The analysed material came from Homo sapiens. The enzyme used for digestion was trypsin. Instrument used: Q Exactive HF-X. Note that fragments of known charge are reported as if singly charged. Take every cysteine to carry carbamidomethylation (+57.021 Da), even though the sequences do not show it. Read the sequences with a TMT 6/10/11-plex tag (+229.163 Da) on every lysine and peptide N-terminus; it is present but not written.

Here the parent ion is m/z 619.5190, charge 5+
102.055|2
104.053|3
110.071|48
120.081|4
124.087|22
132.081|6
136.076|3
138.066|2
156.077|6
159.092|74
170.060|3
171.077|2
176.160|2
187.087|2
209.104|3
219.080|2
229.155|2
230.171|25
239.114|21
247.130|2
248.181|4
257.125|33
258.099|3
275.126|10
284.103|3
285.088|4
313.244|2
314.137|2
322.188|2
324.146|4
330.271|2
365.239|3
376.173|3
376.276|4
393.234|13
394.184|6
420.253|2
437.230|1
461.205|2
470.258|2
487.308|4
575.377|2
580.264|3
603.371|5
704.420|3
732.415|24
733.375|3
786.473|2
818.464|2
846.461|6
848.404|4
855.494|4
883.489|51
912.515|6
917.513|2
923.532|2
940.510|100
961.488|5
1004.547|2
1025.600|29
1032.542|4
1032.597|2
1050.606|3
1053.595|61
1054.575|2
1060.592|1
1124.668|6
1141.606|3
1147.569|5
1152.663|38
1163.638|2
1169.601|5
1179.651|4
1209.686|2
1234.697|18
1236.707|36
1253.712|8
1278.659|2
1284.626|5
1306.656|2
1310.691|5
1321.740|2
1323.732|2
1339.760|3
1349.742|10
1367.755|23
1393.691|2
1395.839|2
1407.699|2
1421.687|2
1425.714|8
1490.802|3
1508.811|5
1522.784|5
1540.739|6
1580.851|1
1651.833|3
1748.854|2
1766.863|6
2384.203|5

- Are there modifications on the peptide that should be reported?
  Negative.

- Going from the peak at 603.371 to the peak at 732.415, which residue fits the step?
  The match is glutamate (E): gap 129.044, residue mass 129.043.

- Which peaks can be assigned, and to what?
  {"257.13": "y2 +HT", "394.18": "y3 +H", "580.26": "y4 +W", "1050.61": "y6 +KI", "1179.65": "y7 +E", "1310.69": "y8 +M", "1425.71": "y9 +D", "1540.74": "y10 +D", "393.23": "b1 +Y", "603.37": "b3 +PI", "732.42": "b4 +E", "1152.66": "b8", "1253.71": "b9 +T", "1367.76": "b10 +N", "102.06": "y1-H2O", "239.11": "y2-H2O", "376.17": "y3-H2O", "1032.60": "y6-H2O", "1407.70": "y9-H2O", "1349.74": "b10-H2O", "1651.83": "b12-NH3", "1766.86": "b13-NH3", "2384.20": "b16-NH3", "365.24": "a1", "575.38": "a3", "704.42": "a4", "1124.67": "a8", "1339.76": "a10", "247.13": "internal-HH-CO", "275.13": "internal-HH", "324.15": "internal-WH", "437.23": "internal-IWH", "461.21": "internal-WHH", "487.31": "internal-EK", "733.38": "internal-DMEK", "786.47": "internal-EKIW", "104.05": "imm. M", "110.07": "imm. H", "136.08": "imm. Y", "159.09": "imm. W", "230.17": "tag ion"}

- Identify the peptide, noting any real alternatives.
  1. YPIEHGIITNWDDMEKIWHHT, probability 0.99

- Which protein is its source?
  Actin, alpha skeletal muscle (ACTA1, P68133), residues 71 to 91 (not unique: other genes encoding it, 1).

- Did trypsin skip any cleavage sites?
  1, located after K16.

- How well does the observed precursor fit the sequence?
  The error is +0.1 ppm relative to the theoretical m/z of 619.5190.